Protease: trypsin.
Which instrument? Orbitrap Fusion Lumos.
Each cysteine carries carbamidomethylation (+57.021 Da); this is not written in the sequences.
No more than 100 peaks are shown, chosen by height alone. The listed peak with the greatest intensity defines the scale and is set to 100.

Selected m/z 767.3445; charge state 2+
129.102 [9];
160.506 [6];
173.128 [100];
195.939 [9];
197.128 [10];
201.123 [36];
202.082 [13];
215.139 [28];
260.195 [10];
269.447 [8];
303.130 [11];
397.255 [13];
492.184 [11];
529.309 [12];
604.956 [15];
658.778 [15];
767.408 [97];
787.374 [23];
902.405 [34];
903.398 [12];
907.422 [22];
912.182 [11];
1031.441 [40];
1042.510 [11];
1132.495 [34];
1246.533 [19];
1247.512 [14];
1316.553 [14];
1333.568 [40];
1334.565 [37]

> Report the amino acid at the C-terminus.
Residue: lysine (K).

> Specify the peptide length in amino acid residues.
Its length is 13 residues.

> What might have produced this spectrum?
SLSNTEDECTHLK (confident, 99%)

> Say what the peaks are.
y1-H2O+ (129.102), a2+ (173.128), b2+ (201.123), internal SN (202.082), y2+ (260.195), internal SNT (303.130), y3+ (397.255), y11-NH3++ (658.778), y6+ (787.374), y7+ (902.405), y8+ (1031.441), y9+ (1132.495), y10+ (1246.533), y11-NH3+ (1316.553), y11+ (1333.568), y11+ isotope (1334.565)

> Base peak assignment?
m/z 173.128: a2+, the first 2 residues (SL), charge 1+, minus CO.

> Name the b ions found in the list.
b2.

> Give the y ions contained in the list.
y2, y3, y6, y7, y8, y9, y10 and y11.